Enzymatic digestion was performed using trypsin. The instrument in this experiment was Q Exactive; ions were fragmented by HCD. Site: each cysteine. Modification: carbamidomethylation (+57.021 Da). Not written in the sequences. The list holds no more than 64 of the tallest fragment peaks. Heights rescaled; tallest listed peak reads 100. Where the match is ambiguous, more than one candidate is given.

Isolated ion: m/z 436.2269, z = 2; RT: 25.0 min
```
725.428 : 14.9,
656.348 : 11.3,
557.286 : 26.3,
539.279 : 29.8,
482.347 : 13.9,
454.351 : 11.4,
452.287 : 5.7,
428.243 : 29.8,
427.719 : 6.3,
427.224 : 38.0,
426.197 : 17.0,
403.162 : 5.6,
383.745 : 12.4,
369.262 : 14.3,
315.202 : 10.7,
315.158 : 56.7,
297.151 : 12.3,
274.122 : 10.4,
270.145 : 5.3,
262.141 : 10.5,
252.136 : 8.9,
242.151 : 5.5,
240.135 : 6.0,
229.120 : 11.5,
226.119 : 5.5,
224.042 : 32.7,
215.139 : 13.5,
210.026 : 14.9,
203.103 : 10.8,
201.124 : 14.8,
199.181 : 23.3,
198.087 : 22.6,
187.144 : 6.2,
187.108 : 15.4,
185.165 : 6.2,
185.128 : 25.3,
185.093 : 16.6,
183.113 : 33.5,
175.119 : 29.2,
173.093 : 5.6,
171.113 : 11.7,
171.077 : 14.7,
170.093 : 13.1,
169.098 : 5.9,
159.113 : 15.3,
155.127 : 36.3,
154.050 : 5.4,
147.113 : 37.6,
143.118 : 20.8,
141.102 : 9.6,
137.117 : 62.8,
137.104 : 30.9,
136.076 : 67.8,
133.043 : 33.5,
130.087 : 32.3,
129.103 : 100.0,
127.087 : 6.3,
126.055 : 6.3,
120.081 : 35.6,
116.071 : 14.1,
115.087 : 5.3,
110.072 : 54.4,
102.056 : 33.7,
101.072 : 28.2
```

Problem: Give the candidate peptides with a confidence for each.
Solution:
1) QSVELCK[Label:13C(6)15N(2)] (secure, 98%)

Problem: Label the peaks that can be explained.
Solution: 101.072 = a1; 102.056 = immonium E; 133.043 = immonium C(cam); 137.117 = y1-H2O; 155.127 = y1; 198.087 = b2-H2O; 315.158 = y2; 403.162 = internal-ELC; 426.197 = b4-H2O; 427.224 = precursor-H2O++; 428.243 = y3; 539.279 = b5-H2O; 656.348 = y5

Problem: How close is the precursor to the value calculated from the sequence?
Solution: A theoretical m/z of 436.2253 puts the error at +3.7 ppm.

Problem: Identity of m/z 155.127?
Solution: m/z: 155.127 | Ion: y1 | Description: the last residue (K), charge 1+

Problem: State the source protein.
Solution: Clathrin heavy chain 2 (CLTCL1, P53675, Homo sapiens), residues 1523 to 1529; number of other genes with the same peptide: 1.